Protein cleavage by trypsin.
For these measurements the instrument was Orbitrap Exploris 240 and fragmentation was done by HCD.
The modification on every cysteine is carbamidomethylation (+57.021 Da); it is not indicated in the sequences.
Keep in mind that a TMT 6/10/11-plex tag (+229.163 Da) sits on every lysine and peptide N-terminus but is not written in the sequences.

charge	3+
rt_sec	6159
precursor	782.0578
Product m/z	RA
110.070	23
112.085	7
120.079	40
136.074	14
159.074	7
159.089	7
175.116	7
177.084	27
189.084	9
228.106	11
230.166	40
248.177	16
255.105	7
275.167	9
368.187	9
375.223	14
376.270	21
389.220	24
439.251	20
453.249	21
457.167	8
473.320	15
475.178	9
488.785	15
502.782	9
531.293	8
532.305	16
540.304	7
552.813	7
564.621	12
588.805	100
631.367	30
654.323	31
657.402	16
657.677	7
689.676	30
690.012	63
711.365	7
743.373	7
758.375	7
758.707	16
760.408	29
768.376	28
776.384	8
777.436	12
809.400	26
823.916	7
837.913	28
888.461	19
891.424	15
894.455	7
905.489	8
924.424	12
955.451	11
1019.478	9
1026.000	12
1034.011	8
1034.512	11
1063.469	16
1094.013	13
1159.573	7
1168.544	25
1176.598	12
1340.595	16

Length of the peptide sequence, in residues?
18 residues.

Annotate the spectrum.
Imm-R-NH3 112.085
Imm-F 120.079
Imm-Y 136.074
y2-H2O+ 159.074
y2+ 177.084
int. TS 189.084
tag ion 230.166
b2++ 275.167
b4++ 389.220
b5++ 453.249
int. DMID 475.178
b6++ 502.782
b7++ 531.293
b2-NH3+ 532.305
b8++ 588.805
b3-NH3+ 631.367
b9++ 654.323
b4-NH3+ 760.408
b11++ 768.376
precursor-NH3+++ 776.384
b4+ 777.436
y7+ 809.400
b12-NH3++ 837.913
b5-NH3+ 888.461
b13-NH3++ 894.455
b5+ 905.489
y8+ 924.424
b15++ 1034.011
b15++ isotope 1034.512
b8-NH3+ 1159.573
y10+ 1168.544
b8+ 1176.598
y12+ 1340.595

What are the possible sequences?
#1 YRVEQVGDMIDRLFDTSA (confident)

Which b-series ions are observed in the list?
b2, b4, b5, b6, b7, b8, b9, b11 and b15.

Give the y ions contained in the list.
y2, y7, y8, y10 and y12.